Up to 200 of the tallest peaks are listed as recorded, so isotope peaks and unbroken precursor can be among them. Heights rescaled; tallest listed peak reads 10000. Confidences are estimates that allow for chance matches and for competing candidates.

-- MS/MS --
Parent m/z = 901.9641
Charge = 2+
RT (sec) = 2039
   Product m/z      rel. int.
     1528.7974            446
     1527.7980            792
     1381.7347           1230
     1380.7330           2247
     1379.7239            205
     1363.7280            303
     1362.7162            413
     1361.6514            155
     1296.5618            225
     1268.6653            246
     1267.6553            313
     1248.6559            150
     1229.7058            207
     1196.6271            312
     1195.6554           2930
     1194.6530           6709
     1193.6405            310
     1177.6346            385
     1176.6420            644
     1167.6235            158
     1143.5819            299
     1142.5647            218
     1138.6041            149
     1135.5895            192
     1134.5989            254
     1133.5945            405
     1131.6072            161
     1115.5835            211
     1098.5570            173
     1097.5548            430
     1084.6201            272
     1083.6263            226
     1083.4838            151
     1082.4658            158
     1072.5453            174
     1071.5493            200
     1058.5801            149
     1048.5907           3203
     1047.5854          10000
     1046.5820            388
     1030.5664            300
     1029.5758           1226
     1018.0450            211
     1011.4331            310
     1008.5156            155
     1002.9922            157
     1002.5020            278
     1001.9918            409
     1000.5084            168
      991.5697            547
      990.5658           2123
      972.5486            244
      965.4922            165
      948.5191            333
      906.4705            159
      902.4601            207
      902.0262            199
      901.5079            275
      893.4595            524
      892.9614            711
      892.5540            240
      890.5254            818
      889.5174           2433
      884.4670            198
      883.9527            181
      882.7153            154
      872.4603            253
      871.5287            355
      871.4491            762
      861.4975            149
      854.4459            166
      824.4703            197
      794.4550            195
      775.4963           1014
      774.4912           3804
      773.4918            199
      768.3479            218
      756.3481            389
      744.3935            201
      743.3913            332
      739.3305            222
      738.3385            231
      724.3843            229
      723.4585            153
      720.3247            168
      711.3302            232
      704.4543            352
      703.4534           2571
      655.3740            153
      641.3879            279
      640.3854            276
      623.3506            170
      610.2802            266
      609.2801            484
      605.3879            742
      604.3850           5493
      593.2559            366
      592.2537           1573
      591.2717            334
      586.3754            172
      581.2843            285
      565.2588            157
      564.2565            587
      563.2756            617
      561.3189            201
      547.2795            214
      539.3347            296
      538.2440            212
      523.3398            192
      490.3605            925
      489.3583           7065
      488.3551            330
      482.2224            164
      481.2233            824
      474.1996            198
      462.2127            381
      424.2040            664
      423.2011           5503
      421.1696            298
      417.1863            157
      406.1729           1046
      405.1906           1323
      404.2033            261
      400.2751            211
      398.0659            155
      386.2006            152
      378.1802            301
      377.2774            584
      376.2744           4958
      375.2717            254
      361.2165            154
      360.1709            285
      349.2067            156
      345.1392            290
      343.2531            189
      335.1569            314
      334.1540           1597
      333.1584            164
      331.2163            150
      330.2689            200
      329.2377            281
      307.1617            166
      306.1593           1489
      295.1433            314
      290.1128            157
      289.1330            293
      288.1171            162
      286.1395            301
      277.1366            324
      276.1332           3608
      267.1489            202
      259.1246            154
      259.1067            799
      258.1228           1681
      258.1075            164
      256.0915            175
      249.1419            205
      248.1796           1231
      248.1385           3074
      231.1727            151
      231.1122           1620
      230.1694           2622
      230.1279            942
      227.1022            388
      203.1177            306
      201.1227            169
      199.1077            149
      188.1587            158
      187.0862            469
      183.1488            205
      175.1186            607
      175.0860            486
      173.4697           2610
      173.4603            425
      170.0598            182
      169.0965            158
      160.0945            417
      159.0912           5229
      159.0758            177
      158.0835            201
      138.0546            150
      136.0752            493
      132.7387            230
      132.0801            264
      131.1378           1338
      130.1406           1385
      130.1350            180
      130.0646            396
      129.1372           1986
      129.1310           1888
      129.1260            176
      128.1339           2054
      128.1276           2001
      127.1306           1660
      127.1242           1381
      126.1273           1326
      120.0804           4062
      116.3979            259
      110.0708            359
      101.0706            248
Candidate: QFFWFGTDAVDLK(tmt)
Confidence: 0.99
Formula: C85[13C]4H124N17[15N]O22
Calculated monoisotopic mass: 1801.9242 Da
Protein match: Meiotic expression up-regulated protein 6 PH domain-containing protein (CTHT_0073550, G0SHV9)
Organism: Chaetomium thermophilum
Observed mass: 1801.914 Da
Stretches of unproven order: Q1-F2
Interpreted peaks: 1047.5854: y8+, 489.3583: y2+, 1194.6530: y9+, 423.2011: b3+, 604.3850: y3+, 159.0912: immonium W, 376.2744: y1+, 120.0804: immonium F, 774.4912: y5+, 276.1332: b2+, 1048.5907: y8+ M+1, 248.1385: a2+, 1195.6554: y9+ M+1, 230.1694: cleaved tag, 703.4534: y4+, 889.5174: y6+, 1380.7330: y10+, 990.5658: y7+, 128.1339: reporter, 128.1276: reporter, 129.1372: reporter, 129.1310: reporter, 258.1228: b2-H2O+, 127.1306: reporter, 334.1540: internal FW, 592.2537: b4-NH3+, 306.1593: internal FW-CO, 130.1406: reporter, 127.1242: reporter, 131.1378: reporter, 126.1273: reporter, 405.1906: b3-H2O+, 1381.7347: y10+ M+1, 1029.5758: y8-H2O+, 406.1729: b3-NH3+, 775.4963: y5+ M+1, 490.3605: y2+ M+1, 481.2233: internal FFW, 890.5254: y6+ M+1, 259.1067: b2-NH3+, 1527.7980: y11+, 605.3879: y3+ M+1, 892.9614: precursor-H2O++, 424.2040: b3+ M+1, 1176.6420: y9-H2O+, 377.2774: y1+ M+1, 991.5697: y7+ M+1, 893.4595: precursor-H2O++ M+1, 609.2801: b4+, 1528.7974: y11+ M+1, 160.0945: immonium W M+1, 1362.7162: y10-H2O+, 756.3481: b5+, 593.2559: b4-NH3+ M+1, 704.4543: y4+ M+1, 591.2717: b4-H2O+, 277.1366: b2+ M+1, 295.1433: internal FF, 335.1569: internal FW M+1, 1011.4331: b8-H2O+, 1363.7280: y10-H2O+ M+1, 286.1395: internal DAV, 1030.5664: y8-NH3+, 421.1696: internal FGTD, 345.1392: internal GTDA, 581.2843: a4+, 610.2802: b4+ M+1, 101.0706: a1+, 972.5486: y7-H2O+, 738.3385: b5-H2O+, 1296.5618: b11-H2O+, 538.2440: internal FWFG, 249.1419: a2+ M+1, 267.1489: internal FF-CO, 130.1350: reporter, 159.0758: internal GT, 129.1260: reporter, 586.3754: y3-H2O+, 307.1617: internal FW-CO M+1, 482.2224: internal FFW M+1, 288.1171: internal TDA, 1082.4658: b9-H2O+, 259.1246: b2-H2O+ M+1, 231.1727: cleaved tag M+1

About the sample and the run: Sample from Thermochaetoides thermophila. Experimental condition: strain: CGMCC 3.17990; material: mycelium; medium: CCM medium; time: 3 days growth; temperature: 30, 50 and 55 °C mixed in one TMT set; fraction: 5. Proteolytic enzyme: trypsin. Fragment spectra were generated by HCD and measured on Q Exactive Plus.